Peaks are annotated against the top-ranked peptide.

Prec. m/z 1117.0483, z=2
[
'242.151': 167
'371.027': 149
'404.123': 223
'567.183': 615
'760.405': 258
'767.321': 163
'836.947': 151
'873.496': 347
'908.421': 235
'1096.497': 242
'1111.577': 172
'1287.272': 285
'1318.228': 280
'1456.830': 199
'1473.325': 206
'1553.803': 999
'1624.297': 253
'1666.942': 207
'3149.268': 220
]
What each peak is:
1553.803  y_15
404.123  b_4
567.183  b_5 +Y
Top hit: DC(cam)GAYITTSESVLFMLLGGAK (prob. 0.60); or other (prob. 0.40)
Precursor neutral mass: 2232.082 Da

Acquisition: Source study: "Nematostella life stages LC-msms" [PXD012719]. The sample derives from Nematostella vectensis. Protein cleavage by trypsin. The mass spectrometer used for acquisition was Q Exactive. Where isotope peaks gave a fragment's charge, it was converted to its singly charged m/z.